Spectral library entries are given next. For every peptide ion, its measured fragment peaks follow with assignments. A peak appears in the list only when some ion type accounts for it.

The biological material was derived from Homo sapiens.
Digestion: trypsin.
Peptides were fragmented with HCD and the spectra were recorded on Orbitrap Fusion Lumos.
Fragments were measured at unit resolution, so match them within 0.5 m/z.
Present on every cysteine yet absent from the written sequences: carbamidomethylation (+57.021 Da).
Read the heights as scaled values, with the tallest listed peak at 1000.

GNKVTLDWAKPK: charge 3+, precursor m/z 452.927
129.08 Th / 966 y1-H2O
147.07 Th / 244 y1
159.04 Th / 1000 Imm-W
226.16 Th / 278 y2-H2O
244.16 Th / 567 y2
315.21 Th / 333 y5++
372.29 Th / 320 y3
381.23 Th / 179 b4-H2O
399.22 Th / 282 b4
429.20 Th / 227 y7++
443.29 Th / 864 y4
444.20 Th / 291 y4 isotope
482.29 Th / 171 b5-H2O
483.28 Th / 243 b5-NH3
500.34 Th / 407 b5
501.28 Th / 174 b5 isotope
529.36 Th / 174 y9++
629.40 Th / 575 y5
630.36 Th / 213 y5 isotope
728.38 Th / 260 b7
744.44 Th / 532 y6
Match confidence: 99%

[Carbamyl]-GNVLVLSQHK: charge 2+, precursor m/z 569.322
147.14 Th / 45 y1
215.10 Th / 694 b2
266.14 Th / 36 y2-H2O
284.23 Th / 150 y2
286.17 Th / 430 a3
314.19 Th / 847 b3
395.21 Th / 34 y3-NH3
410.26 Th / 51 b4-NH3
412.26 Th / 49 y3
412.82 Th / 80 y7++
427.29 Th / 458 b4
428.22 Th / 67 b4 isotope
462.30 Th / 59 y8++
499.32 Th / 326 y4
500.35 Th / 43 y4 isotope
519.36 Th / 33 y9++
526.35 Th / 173 b5
527.32 Th / 32 b5 isotope
560.34 Th / 28 p-H2O++
594.37 Th / 42 y5-H2O
612.38 Th / 607 y5
613.37 Th / 121 y5 isotope
693.43 Th / 40 y6-H2O
711.48 Th / 800 y6
712.43 Th / 196 y6 isotope
806.49 Th / 42 y7-H2O
824.51 Th / 1000 y7
923.59 Th / 91 y8
924.54 Th / 26 y8 isotope
Match confidence: 90%